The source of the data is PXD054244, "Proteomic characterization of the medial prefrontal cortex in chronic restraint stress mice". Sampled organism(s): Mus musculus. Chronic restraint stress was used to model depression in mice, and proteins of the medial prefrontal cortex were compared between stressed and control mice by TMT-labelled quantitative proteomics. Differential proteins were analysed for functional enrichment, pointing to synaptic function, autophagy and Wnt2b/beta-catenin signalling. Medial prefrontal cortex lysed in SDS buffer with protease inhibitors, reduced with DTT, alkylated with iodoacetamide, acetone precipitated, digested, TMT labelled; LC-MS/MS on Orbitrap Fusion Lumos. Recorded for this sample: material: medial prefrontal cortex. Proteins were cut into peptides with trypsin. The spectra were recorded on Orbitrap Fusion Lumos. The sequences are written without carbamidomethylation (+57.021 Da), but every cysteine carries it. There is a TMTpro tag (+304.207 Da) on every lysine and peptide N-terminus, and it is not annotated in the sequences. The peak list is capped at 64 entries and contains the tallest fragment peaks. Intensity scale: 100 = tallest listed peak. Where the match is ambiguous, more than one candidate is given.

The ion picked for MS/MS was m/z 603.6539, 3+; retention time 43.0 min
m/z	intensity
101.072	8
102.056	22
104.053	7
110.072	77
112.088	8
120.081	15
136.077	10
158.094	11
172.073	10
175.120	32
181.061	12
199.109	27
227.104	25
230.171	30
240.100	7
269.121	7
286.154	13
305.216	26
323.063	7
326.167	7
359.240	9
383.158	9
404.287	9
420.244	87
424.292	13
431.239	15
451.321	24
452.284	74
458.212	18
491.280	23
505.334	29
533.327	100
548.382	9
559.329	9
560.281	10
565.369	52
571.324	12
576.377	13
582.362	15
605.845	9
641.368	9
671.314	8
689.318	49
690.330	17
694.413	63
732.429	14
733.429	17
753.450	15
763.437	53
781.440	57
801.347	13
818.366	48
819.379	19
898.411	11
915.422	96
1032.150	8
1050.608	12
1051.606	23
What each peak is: imm(Q) 101.072 | imm(E) 102.056 | imm(R-17) 112.088 | imm(F) 120.081 | y1-17 158.094 | y1 175.120 | int PE-28 199.109 | int PE 227.104 | y2-17 286.154 | whole tag 305.216 | a1 424.292 | y3 431.239 | b1 452.284 | y7^2 458.212 | y4 560.281 | b2 565.369 | y5-18 671.314 | y5 689.318 | b3 694.413 | a4 753.450 | b4-18 763.437 | b4 781.440 | y6-17 801.347 | y6 818.366 | y7 915.422
Best hit: FLESLPEEEQQR (confidence 0.99)
Modifications: only the fixed ones
Elemental formula: C73[13C]7H126N18[15N]2O27
Precursor error: +6.7 ppm
Matched intensity: 54%
Bond coverage: 10 of 11
Protein match: Nucleolar transcription factor 1 (Ubtf, P25976)
Stretches of unproven order: none